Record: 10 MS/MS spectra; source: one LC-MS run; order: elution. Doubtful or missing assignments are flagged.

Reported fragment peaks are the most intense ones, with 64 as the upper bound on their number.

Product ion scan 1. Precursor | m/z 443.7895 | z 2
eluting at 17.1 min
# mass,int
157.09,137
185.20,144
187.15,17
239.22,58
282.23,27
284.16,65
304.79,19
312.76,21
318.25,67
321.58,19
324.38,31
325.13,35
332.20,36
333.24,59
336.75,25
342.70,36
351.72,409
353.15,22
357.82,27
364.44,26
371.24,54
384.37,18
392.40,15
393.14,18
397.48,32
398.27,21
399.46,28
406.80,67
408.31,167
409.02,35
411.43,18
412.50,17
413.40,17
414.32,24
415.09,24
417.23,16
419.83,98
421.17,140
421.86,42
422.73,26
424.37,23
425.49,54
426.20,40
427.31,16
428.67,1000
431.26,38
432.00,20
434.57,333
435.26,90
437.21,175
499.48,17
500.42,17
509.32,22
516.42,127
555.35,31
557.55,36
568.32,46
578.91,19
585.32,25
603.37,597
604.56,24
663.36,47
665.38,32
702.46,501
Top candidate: ALVSALK[+57.0215]K
Est. probability: 50%
Runners-up: ALVSALKK[+57.0215] (prob. 25%)
Identified fragments (top candidate): a2 (157.09), b2 (185.20), b3 (284.16), y2 (332.20), y6++ (351.72), b4-H2O (353.15), b4 (371.24), y7++ (408.31), a5 (414.32), precursor-H2O++ (434.57), y4 (516.42), b6 (555.35), y5-H2O (585.32), y5 (603.37), y5 13C (604.56), y6 (702.46)

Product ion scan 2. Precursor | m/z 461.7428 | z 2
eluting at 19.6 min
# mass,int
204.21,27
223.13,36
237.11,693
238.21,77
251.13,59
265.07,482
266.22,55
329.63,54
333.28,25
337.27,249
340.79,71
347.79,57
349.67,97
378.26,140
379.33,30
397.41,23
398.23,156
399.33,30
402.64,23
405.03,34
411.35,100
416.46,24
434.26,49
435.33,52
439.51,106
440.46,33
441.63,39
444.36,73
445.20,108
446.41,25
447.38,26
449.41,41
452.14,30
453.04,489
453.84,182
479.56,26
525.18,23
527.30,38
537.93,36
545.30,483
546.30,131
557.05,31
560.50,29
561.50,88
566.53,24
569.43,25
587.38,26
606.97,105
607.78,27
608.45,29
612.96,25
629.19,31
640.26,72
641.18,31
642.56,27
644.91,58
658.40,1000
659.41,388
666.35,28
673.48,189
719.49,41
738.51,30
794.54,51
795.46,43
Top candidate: unknown

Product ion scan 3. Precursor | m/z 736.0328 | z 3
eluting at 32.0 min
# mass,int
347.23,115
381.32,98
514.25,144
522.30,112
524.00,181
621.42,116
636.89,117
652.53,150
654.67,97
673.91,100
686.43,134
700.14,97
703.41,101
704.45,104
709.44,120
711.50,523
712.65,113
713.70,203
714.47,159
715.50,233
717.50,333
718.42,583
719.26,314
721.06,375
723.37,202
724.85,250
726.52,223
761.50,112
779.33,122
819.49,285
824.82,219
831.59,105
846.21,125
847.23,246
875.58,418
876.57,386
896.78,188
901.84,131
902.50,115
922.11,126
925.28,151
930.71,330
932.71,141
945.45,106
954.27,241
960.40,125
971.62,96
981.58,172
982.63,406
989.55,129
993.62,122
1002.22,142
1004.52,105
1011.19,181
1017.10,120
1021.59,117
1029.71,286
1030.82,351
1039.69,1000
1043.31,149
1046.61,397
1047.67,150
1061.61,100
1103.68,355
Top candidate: KNDVSETETVNIDNK[+57.0215]DTVK
Est. probability: 25%
Runners-up: KNDVSETETVNIDNKD[+57.0215]TVK (prob. 10%); KND[+57.0215]VSETETVNIDNKDTVK (prob. 10%); KNDVSE[+57.0215]TETVNIDNKDTVK (prob. 10%)
Identified fragments (top candidate): y3 (347.23), y11++ (652.53), b13++ (723.37), y6 (761.50), y15++ (875.58), y16++ (925.28), b16++ (930.71), y8-H2O (971.62), y17++ (982.63), y8 (989.55), b9 (1004.52), b18++ (1030.82), y18++ (1039.69), y9 or b10 (1103.68)

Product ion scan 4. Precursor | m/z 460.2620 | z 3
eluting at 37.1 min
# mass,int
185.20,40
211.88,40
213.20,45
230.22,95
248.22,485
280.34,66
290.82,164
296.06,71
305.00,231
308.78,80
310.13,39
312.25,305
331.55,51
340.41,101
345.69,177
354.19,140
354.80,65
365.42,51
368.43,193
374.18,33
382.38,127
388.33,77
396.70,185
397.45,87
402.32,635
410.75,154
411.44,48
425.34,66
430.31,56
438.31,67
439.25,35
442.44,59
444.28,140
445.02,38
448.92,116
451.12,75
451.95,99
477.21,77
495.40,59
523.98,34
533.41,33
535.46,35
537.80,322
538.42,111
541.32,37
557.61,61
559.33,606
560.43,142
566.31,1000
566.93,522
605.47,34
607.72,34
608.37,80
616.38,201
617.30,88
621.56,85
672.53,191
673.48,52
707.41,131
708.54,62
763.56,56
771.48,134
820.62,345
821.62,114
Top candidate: HGDK[+57.0215]IVLPVDTK
Est. probability: 65%
Identified fragments: y2-H2O (230.22), y2 (248.22), b5++ (305.00), b3 (310.13), b6-NH3++ or b6-H2O++ (345.69), b6++ (354.19), b7++ (410.75), y4-H2O (444.28), b4-H2O (477.21), b4 (495.40), y9++ (535.46), y5-H2O (541.32), y5 (559.33), y5 13C (560.43), b10++ (566.31), b5 (608.37), y11++ (621.56), y6 (672.53), y6 13C (673.48), b6 (707.41), b6 13C (708.54), y7 (771.48), b7 (820.62), b7 13C (821.62)

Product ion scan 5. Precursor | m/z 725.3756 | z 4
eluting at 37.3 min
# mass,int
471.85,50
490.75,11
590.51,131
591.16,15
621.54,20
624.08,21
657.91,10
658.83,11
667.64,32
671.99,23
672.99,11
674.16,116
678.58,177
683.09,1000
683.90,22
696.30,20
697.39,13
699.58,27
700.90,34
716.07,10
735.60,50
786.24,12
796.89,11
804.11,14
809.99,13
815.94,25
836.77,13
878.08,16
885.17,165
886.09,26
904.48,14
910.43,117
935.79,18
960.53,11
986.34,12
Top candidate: VAPWGTQSTTTPTTPSKPTTPSK[+57.0215]PSTGK
Est. probability: 20%
Runners-up: VAPWGTQSTTTPTTPSK[+57.0215]PTTPSKPSTGK (prob. 15%)
Identified fragments (top candidate): y17+++ (590.51), y18+++ (624.08), y6 (674.16), y14++ (735.60), y24+++ (815.94), y17++ (885.17), b9-H2O or y26+++ (910.43)

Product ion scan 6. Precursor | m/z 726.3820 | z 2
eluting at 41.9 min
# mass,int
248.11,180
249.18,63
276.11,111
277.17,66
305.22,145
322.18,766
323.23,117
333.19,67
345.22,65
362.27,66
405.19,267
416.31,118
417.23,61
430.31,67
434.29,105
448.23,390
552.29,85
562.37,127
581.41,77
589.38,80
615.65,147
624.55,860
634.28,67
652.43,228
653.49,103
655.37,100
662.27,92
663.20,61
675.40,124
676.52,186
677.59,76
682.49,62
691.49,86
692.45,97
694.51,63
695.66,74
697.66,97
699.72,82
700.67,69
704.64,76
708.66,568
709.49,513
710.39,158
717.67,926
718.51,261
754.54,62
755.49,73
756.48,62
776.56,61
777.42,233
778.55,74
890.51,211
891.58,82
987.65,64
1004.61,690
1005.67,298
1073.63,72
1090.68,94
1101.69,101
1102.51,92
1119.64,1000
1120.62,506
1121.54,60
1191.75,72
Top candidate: GFKN[+0.9840]NLTSNLTNK
Est. probability: 85%
Runners-up: GFKNN[+0.9840]LTSNLTNK (prob. 15%)
Explained intensity: 56%
Taxon: Staphylococcus aureus
Identified fragments (top candidate): a3 (305.22), b3 (333.19), y3-NH3 (345.22), y3 (362.27), b4-H2O (430.31), b4 (448.23), b5 (562.37), y5 (589.38), y11++ (624.55), b6 (675.40), y6 (676.52), y6 13C (677.59), precursor-H2O++ (717.67), b7 (776.56), y7 (777.42), y7 13C (778.55), y8 (890.51), y8 13C (891.58), y9-NH3 (987.65), y9 (1004.61), y9 13C (1005.67), b10-NH3 (1073.63), b10 (1090.68), y10-H2O (1101.69), y10 (1119.64), y10 13C (1120.62), b11 (1191.75)

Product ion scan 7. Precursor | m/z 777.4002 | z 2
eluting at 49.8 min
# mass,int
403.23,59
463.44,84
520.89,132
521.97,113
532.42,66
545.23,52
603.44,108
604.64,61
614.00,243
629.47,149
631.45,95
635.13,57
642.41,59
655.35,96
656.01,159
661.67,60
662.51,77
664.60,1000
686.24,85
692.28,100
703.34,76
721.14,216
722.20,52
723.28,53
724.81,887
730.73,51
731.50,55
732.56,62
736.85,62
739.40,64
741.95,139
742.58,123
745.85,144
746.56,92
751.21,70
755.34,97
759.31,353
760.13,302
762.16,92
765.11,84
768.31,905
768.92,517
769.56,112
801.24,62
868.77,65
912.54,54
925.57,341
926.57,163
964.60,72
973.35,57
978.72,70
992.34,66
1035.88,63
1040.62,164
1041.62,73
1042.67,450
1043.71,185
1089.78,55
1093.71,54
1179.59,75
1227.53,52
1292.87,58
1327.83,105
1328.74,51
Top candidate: LLTGEDGEH[+57.0215]AVLSR
Est. probability: 75%
Identified fragments: y8++ (463.44), y9++ (520.89), y11++ (614.00), b6 (629.47), y12++ (664.60), b7 (686.24), y13++ (721.14), y6 (739.40), precursor-H2O++ (768.31), y8 (925.57), y8 13C (926.57), y9 (1040.62), y9 13C (1041.62), b11 (1179.59), b12 (1292.87), y12 (1327.83), y12 13C (1328.74)

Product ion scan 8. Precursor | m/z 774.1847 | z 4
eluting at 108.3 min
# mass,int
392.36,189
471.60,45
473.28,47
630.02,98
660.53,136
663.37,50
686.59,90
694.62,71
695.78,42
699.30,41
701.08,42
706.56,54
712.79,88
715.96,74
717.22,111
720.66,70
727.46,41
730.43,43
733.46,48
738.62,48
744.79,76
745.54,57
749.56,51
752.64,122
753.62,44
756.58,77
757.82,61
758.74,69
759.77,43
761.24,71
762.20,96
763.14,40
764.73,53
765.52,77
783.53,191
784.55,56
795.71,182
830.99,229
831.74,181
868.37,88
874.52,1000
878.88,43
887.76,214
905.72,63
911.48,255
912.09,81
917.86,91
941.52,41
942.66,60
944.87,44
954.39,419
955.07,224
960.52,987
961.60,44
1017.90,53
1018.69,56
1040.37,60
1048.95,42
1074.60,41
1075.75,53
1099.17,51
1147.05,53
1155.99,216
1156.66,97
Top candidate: TLEEPPAHAIFILATTEPHKIPPTIISR as its M+1 isotope
Est. probability: 99%
Explained intensity: 58%
Taxon: Staphylococcus aureus
Identified fragments: y7++ (392.36), b4 (473.28), y11++ or y17+++ (630.02), b12++ (660.53), y6 (686.59), b13++ (717.22), b14++ (752.64), y7 (783.53), y7 13C (784.55), y14++ (795.71), y15++ (830.99), y24+++ (874.52), y16++ (887.76), b17++ (917.86), y26-H2O+++ (954.39), y26+++ (960.52), b20++ (1099.17), b21++ (1155.99)

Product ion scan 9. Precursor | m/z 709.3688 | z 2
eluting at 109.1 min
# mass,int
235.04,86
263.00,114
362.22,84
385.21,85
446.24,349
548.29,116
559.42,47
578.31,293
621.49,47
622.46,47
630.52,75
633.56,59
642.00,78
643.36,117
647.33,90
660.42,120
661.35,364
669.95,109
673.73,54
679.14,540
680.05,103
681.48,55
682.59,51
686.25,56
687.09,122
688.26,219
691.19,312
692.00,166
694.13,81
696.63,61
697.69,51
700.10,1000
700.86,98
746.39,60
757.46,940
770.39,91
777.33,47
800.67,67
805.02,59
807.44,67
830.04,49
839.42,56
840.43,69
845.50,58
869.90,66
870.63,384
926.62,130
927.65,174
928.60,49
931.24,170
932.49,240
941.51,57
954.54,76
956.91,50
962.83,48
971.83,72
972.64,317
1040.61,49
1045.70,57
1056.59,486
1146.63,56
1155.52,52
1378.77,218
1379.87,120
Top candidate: DFVN[+0.9840]ALPTLPDSK
Est. probability: 90%
Explained intensity: 52%
Taxon: Staphylococcus aureus
Identified fragments: a2 (235.04), b2 (263.00), b3 (362.22), y4 (446.24), b5 (548.29), y5 (559.42), y11++ (578.31), b6-H2O or y6-NH3 (643.36), y6 (660.42), b6 (661.35), precursor-H2O++ (700.10), y7 (757.46), y8 (870.63), y9 (941.51), b9-H2O (954.54), b9 (972.64), y10 (1056.59), y11 (1155.52)

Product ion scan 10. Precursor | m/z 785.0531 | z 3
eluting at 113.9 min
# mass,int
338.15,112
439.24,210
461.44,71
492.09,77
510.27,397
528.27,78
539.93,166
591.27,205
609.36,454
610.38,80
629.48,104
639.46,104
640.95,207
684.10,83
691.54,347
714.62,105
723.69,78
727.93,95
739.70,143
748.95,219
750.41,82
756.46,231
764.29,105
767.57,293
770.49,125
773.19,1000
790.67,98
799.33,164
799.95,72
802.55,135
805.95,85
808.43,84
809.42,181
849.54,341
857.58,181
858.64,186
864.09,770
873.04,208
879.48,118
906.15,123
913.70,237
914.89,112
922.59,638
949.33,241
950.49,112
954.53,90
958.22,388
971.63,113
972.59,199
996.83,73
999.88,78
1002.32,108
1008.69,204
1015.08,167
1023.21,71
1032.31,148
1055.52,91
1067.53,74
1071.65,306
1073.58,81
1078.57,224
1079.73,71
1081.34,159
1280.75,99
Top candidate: [+57.0215]-VIAHLPNFESDTDTFVATYR
Est. probability: 40%
Runners-up: VIAH[+57.0215]LPNFESDTDTFVATYR (prob. 25%)
Identified fragments (top candidate): y2 (338.15), y3 (439.24), y4-H2O (492.09), y4 (510.27), b9++ (539.93), b5 (591.27), y5 (609.36), y5 13C (610.38), b11++ (640.95), b12++ (691.54), b13++ (748.95), y6 (756.46), b14++ (799.33), b7 (802.55), y7 (857.58), b15-H2O++ (864.09), b15++ or y15-H2O++ (873.04), b16++ (922.59), y8-H2O (954.53), b17++ (958.22), y8 (972.59), b18++ (1008.69), y9-H2O (1055.52), y9 (1073.58), b9 (1078.57), b9 13C (1079.73), b11 (1280.75)

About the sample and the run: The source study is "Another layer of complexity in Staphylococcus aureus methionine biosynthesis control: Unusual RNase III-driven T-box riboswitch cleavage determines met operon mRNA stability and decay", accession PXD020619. The sample was taken from Staphylococcus aureus subsp. aureus str. Newman. Recorded for this sample: strain: Newman; material: cells; medium: chemically defined medium without methionine; treatment: methionine addition after methionine deprivation; dose: 10 mM methionine; time: 240 min after methionine addition; method: Orbitrap Elite, label-free. Proteins were digested with trypsin. Dissociation method: CID. Fragment tolerance: 0.5 m/z.